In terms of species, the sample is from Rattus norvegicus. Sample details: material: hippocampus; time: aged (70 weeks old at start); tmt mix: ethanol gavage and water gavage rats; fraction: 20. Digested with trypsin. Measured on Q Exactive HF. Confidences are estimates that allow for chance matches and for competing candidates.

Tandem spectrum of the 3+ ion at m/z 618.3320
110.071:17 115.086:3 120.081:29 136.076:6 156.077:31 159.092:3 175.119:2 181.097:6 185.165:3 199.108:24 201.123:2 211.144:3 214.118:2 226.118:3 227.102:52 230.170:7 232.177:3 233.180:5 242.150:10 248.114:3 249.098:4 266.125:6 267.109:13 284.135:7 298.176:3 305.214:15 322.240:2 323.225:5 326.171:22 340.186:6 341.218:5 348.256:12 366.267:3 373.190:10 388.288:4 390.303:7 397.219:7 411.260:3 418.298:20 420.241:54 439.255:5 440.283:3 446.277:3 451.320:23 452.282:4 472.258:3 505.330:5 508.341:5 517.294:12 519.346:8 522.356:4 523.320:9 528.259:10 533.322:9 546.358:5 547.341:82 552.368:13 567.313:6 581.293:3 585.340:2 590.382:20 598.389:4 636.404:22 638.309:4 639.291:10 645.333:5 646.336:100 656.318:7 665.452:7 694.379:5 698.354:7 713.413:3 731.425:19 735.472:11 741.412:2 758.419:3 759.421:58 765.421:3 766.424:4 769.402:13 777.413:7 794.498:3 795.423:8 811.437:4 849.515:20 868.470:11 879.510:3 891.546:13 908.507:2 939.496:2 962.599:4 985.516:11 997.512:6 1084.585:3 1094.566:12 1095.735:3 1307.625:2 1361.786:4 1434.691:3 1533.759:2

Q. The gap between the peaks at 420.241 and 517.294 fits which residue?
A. Peak-to-peak difference 97.053; matches proline (P), residue mass 97.053.

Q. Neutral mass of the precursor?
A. The value is 1851.974 Da, the product of (m/z − 1.00728) and 3.

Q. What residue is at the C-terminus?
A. Histidine (H).

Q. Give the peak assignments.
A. 156.077 -> y1 +H | 284.135 -> y2 +Q | 397.219 -> y3 +L | 528.259 -> y4 +M | 656.318 -> y5 +Q | 769.402 -> y6 +I | 868.470 -> y7 +V | 997.512 -> y8 +E | 1094.566 -> y9 +P | 420.241 -> b1 +(tmtpro)-D | 517.294 -> b2 +P | 646.336 -> b3 +E | 759.421 -> b4 +L | 985.516 -> b6 +PE | 1084.585 -> b7 +V | 266.125 -> y2-H2O | 267.109 -> y2-NH3 | 639.291 -> y5-NH3 | 741.412 -> b4-H2O | 731.425 -> a4 | 326.171 -> int. PEV | 340.186 -> int. PEL | 341.218 -> int. VIQ | 373.190 -> int. IQM | 439.255 -> int. LPEV | 472.258 -> int. VIQM | 567.313 -> int. PEVIQ | 698.354 -> int. PEVIQM | 110.071 -> immonium H | 305.214 -> intact tag

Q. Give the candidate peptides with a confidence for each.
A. (tmtpro)-DPELPEVIQMLQH
Confidence in the match: very strong, 99%

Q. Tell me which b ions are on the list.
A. b1, b2, b3, b4, b6 and b7.

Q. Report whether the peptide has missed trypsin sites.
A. There are none.

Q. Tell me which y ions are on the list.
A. y1, y2, y3, y4, y5, y6, y7, y8 and y9.

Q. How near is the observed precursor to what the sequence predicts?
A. The calculated m/z comes out at 618.3315, for an error of +0.9 ppm.